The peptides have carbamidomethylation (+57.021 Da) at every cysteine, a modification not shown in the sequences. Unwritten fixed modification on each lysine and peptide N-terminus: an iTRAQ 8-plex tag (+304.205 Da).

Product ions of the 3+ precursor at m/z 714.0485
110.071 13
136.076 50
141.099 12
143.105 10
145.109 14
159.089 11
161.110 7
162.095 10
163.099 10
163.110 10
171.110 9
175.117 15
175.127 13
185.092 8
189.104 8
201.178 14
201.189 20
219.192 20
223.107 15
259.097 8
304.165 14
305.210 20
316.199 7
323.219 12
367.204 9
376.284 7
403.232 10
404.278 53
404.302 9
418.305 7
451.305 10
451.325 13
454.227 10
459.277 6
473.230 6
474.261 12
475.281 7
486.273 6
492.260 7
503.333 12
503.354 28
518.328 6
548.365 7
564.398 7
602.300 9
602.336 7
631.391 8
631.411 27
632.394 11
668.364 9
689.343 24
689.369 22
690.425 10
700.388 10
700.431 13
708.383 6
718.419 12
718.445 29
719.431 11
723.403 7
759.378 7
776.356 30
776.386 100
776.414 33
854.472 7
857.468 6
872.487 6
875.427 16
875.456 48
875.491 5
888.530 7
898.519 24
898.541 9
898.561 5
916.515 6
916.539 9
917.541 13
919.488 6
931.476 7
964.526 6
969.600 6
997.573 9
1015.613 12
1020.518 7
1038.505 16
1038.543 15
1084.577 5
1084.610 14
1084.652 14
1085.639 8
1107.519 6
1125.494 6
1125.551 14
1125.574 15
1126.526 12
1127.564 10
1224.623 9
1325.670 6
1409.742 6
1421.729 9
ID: VVQSPTVSYVSSQAVER
Confidence: confident
Other candidates: none
Theoretical neutral mass: 2139.1479 Da
Precursor mass error: -11.3 ppm
Intensity explained: 42%
Bond coverage: 16 of 16
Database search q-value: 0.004
Observed mass: 2139.124 Da
Annotated peaks: 136.076 imm(Y), 175.117 y1+, 185.092 internal-SP, 304.165 y2+, 376.284 a1+, 403.232 y3+, 404.278 b1+, 474.261 y4+, 503.354 b2+, 602.336 y5+, 631.411 b3+, 689.369 y6+, 700.431 b4-H2O+, 708.383 precursor-NH3+++, 718.445 b4+, 759.378 y7-NH3+, 776.386 y7+, 875.456 y8+, 898.541 b6-H2O+, 916.539 b6+, 1015.613 b7+, 1020.518 y9-H2O+, 1038.505 y9+, 1084.610 b8-H2O+, 1125.551 y10+, 1224.623 y11+, 1325.670 y12+

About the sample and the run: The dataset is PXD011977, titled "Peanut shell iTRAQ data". Taxon: Arachis hypogaea. For digestion, trypsin was used. Acquired on TripleTOF 5600.